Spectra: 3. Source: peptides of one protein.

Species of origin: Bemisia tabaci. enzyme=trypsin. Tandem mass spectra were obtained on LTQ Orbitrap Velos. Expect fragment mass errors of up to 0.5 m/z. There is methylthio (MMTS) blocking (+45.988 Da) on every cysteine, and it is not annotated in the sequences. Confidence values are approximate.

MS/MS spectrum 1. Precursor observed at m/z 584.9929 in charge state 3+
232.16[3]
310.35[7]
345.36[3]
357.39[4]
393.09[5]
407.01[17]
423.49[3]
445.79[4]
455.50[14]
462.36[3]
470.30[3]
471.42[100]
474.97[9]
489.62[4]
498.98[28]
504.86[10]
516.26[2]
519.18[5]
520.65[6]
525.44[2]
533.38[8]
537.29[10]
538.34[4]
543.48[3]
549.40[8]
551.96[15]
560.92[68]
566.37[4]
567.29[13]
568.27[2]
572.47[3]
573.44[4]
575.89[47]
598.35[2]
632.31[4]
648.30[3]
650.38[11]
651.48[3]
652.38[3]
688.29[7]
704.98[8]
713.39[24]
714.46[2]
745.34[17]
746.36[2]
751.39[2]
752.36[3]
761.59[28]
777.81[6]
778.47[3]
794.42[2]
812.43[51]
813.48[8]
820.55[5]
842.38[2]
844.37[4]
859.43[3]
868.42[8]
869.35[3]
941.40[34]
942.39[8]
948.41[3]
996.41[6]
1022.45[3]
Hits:
1. RTGAIVDVPVGDDILGR | 99%
Peak identities:
232.16[3] (y2)
310.35[7] (unknown)
345.36[3] (unknown)
357.39[4] (unknown)
393.09[5] (unknown)
407.01[17] (b8^2)
423.49[3] (unknown)
445.79[4] (unknown)
455.50[14] (b9^2)
462.36[3] (unknown)
470.30[3] (unknown)
471.42[100] (y9^2)
474.97[9] (unknown)
489.62[4] (unknown)
498.98[28] (unknown)
504.86[10] (b10^2)
516.26[2] (unknown)
519.18[5] (unknown)
520.65[6] (unknown)
525.44[2] (unknown)
533.38[8] (b11^2)
537.29[10] (unknown)
538.34[4] (unknown)
543.48[3] (unknown)
549.40[8] (unknown)
551.96[15] (unknown)
560.92[68] (unknown)
566.37[4] (unknown)
567.29[13] (unknown)
568.27[2] (unknown)
572.47[3] (unknown)
573.44[4] (unknown)
575.89[47] (unknown)
598.35[2] (b6)
632.31[4] (unknown)
648.30[3] (b13^2)
650.38[11] (unknown)
651.48[3] (unknown)
652.38[3] (unknown)
688.29[7] (y6)
704.98[8] (b14^2)
713.39[24] (b7)
714.46[2] (b7 M+1)
745.34[17] (y7)
746.36[2] (y7 M+1)
751.39[2] (unknown)
752.36[3] (unknown)
761.59[28] (b15^2)
777.81[6] (unknown)
778.47[3] (unknown)
794.42[2] (b8-H2O)
812.43[51] (b8)
813.48[8] (b8 M+1)
820.55[5] (unknown)
842.38[2] (unknown)
844.37[4] (y8)
859.43[3] (unknown)
868.42[8] (unknown)
869.35[3] (unknown)
941.40[34] (y9)
942.39[8] (y9 M+1)
948.41[3] (unknown)
996.41[6] (unknown)
1022.45[3] (unknown)

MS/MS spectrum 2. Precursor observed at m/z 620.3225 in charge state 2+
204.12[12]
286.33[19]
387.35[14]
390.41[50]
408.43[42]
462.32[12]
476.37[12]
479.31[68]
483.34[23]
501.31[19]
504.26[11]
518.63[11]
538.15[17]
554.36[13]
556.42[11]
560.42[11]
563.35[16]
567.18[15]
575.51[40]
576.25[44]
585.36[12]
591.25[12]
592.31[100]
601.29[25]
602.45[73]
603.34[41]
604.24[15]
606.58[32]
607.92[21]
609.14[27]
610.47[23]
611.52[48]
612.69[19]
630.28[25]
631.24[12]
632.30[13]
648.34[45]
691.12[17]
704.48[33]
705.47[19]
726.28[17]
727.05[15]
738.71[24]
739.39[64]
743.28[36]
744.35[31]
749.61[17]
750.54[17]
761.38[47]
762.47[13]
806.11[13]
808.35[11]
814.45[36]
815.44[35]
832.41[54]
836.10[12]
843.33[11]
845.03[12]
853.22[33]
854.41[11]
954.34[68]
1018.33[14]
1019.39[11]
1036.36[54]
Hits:
1. SVVTNFLAGFNA | 99%
Peak identities:
204.12[12] (y2)
286.33[19] (b3)
387.35[14] (b4)
390.41[50] (unknown)
408.43[42] (unknown)
462.32[12] (unknown)
476.37[12] (unknown)
479.31[68] (y5)
483.34[23] (b5-H2O)
501.31[19] (b5)
504.26[11] (unknown)
518.63[11] (unknown)
538.15[17] (unknown)
554.36[13] (unknown)
556.42[11] (unknown)
560.42[11] (unknown)
563.35[16] (unknown)
567.18[15] (unknown)
575.51[40] (unknown)
576.25[44] (unknown)
585.36[12] (unknown)
591.25[12] (unknown)
592.31[100] (y6)
601.29[25] (unknown)
602.45[73] (unknown)
603.34[41] (unknown)
604.24[15] (unknown)
606.58[32] (unknown)
607.92[21] (unknown)
609.14[27] (unknown)
610.47[23] (unknown)
611.52[48] (prec-H2O^2)
612.69[19] (unknown)
630.28[25] (b6-H2O)
631.24[12] (unknown)
632.30[13] (unknown)
648.34[45] (b6)
691.12[17] (unknown)
704.48[33] (unknown)
705.47[19] (unknown)
726.28[17] (unknown)
727.05[15] (unknown)
738.71[24] (unknown)
739.39[64] (y7)
743.28[36] (unknown)
744.35[31] (unknown)
749.61[17] (unknown)
750.54[17] (unknown)
761.38[47] (b7)
762.47[13] (b7 M+1)
806.11[13] (unknown)
808.35[11] (unknown)
814.45[36] (b8-H2O)
815.44[35] (unknown)
832.41[54] (b8)
836.10[12] (unknown)
843.33[11] (unknown)
845.03[12] (unknown)
853.22[33] (y8)
854.41[11] (y8 M+1)
954.34[68] (y9)
1018.33[14] (unknown)
1019.39[11] (unknown)
1036.36[54] (b10)

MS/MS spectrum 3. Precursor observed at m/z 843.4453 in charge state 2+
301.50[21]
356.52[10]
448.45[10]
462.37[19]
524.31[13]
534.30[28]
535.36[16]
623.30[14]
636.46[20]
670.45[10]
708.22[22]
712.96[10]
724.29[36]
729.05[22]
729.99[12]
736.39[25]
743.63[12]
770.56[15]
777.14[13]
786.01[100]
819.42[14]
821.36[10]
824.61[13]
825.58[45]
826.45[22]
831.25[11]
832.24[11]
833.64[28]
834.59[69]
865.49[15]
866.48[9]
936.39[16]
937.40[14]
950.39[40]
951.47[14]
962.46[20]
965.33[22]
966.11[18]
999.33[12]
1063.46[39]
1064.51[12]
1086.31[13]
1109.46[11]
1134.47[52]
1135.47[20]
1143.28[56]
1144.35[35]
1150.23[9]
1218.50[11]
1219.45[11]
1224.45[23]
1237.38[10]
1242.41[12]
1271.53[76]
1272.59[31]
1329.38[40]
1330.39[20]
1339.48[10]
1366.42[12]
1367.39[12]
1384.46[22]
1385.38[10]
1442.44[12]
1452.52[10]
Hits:
1. DNGKHALIIFDDLSK | 99%
Peak identities:
301.50[21] (unknown)
356.52[10] (unknown)
448.45[10] (unknown)
462.37[19] (y4)
524.31[13] (unknown)
534.30[28] (unknown)
535.36[16] (unknown)
623.30[14] (b6)
636.46[20] (y11^2)
670.45[10] (b12^2)
708.22[22] (unknown)
712.96[10] (unknown)
724.29[36] (y6)
729.05[22] (y13^2)
729.99[12] (unknown)
736.39[25] (b7)
743.63[12] (unknown)
770.56[15] (unknown)
777.14[13] (unknown)
786.01[100] (y14^2)
819.42[14] (unknown)
821.36[10] (unknown)
824.61[13] (unknown)
825.58[45] (unknown)
826.45[22] (unknown)
831.25[11] (b8-H2O)
832.24[11] (unknown)
833.64[28] (unknown)
834.59[69] (prec-H2O^2)
865.49[15] (unknown)
866.48[9] (unknown)
936.39[16] (unknown)
937.40[14] (unknown)
950.39[40] (y8)
951.47[14] (y8 M+1)
962.46[20] (b9)
965.33[22] (unknown)
966.11[18] (unknown)
999.33[12] (unknown)
1063.46[39] (y9)
1064.51[12] (y9 M+1)
1086.31[13] (unknown)
1109.46[11] (b10)
1134.47[52] (y10)
1135.47[20] (y10 M+1)
1143.28[56] (unknown)
1144.35[35] (unknown)
1150.23[9] (unknown)
1218.50[11] (unknown)
1219.45[11] (unknown)
1224.45[23] (b11)
1237.38[10] (unknown)
1242.41[12] (unknown)
1271.53[76] (y11)
1272.59[31] (y11 M+1)
1329.38[40] (unknown)
1330.39[20] (unknown)
1339.48[10] (b12)
1366.42[12] (unknown)
1367.39[12] (unknown)
1384.46[22] (unknown)
1385.38[10] (unknown)
1442.44[12] (unknown)
1452.52[10] (b13)

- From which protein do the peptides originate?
  ATP synthase subunit alpha (BEMITA_LOCUS592, A0A9N9ZZH8).

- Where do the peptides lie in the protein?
  RTGAIVDVPVGDDILGR (131-147), DNGKHALIIFDDLSK (300-314), SVVTNFLAGFNA (540-551).

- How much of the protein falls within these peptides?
  Covered residues: 44/551 (8%).